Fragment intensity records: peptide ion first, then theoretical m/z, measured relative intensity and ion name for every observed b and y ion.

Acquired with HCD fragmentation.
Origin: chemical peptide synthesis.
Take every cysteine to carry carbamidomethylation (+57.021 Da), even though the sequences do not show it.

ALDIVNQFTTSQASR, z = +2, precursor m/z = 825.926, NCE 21
1238.612 [490](y11+) 1139.544 [999](y10+) 1025.501 [400](y9+)
901.478 [244](b8+) 897.442 [719](y8+) 754.409 [287](b7+)
750.374 [758](y7+) 733.865 [246](y13++) 676.352 [261](y12++)
649.326 [257](y6+) 626.351 [262](b6+) 548.279 [329](y5+)
512.308 [415](b5+) 461.247 [194](y4+) 413.239 [559](b4+)
333.188 [224](y3+) 300.155 [441](b3+) 262.151 [168](y2+)
185.128 [143](b2+) 175.119 [174](y1+)

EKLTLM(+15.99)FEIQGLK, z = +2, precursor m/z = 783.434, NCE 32
1308.723 [347](y11+) 1306.671 [53](b11+) 1195.639 [688](y10+)
1121.591 [63](b9+) 1094.591 [499](y9+) 981.507 [662](y8+)
879.464 [46](b7+) 834.472 [724](y7+) 718.913 [228](y12++)
710.381 [134](b12++) 687.404 [296](y6+) 653.839 [43](b11++)
585.361 [117](b5+) 558.361 [372](y5+) 491.257 [43](y8++)
472.277 [176](b4+) 445.277 [400](y4+) 371.229 [999](b3+)
317.218 [435](y3+) 260.197 [170](y2+) 258.145 [383](b2+)
147.113 [330](y1+)

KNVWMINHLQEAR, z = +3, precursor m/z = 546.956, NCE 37
1297.647 [240](y10+) 1111.568 [384](y9+) 980.527 [695](y8+)
886.460 [73](b7+) 867.443 [956](y7+) 772.417 [71](b6+)
753.400 [604](y6+) 659.333 [70](b5+) 649.327 [276](y10++)
616.341 [987](y5+) 556.287 [181](y9++) 528.293 [40](b4+)
503.257 [999](y4+) 490.767 [145](y8++) 434.225 [171](y7++)
377.204 [310](y6++) 375.199 [177](y3+) 342.214 [65](b3+)
246.156 [856](y2+) 243.145 [143](b2+) 175.119 [472](y1+)

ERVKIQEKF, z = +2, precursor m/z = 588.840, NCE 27
883.500 [167](b7+) 754.457 [151](b6+) 664.366 [28](y5+)
626.398 [78](b5+) 524.319 [87](y8++) 513.314 [35](b4+)
506.301 [999](b8++) 442.253 [60](b7++) 423.224 [56](y3+)
294.181 [125](y2+) 166.086 [22](y1+)